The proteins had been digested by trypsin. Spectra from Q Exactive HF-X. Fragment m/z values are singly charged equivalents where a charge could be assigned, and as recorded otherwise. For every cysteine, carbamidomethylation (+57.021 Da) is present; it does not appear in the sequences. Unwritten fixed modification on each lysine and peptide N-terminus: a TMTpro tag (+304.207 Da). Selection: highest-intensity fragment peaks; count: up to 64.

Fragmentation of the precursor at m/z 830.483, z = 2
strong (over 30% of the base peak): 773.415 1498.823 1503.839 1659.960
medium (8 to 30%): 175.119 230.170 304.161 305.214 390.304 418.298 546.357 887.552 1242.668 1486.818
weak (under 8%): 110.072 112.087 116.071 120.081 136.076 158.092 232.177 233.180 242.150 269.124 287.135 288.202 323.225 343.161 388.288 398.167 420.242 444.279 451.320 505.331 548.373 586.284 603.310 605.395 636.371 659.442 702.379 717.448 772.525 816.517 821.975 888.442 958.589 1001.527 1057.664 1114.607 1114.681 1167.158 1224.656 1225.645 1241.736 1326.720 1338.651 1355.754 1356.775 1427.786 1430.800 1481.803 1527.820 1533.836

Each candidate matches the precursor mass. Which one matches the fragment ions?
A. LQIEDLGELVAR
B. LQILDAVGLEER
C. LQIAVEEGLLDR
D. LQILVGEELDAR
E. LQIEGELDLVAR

B: LQILDAVGLEER.

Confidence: 99%
Labelled peaks:
112.087  imm R-NH3
158.092  y1-NH3
175.119  y1
287.135  y2-NH3
304.161  y2
305.214  whole tag
343.161  internal DAVG
390.304  a1
418.298  b1
546.357  b2
586.284  y5-NH3
603.310  y5
659.442  b3
702.379  y6
772.525  b4
773.415  y7
821.975  p-NH3²⁺
887.552  b5
888.442  y8
958.589  b6
1001.527  y9
1057.664  b7
1114.607  y10
1114.681  b8
1224.656  y11-H2O
1225.645  y11-NH3
1242.668  y11
1659.960  p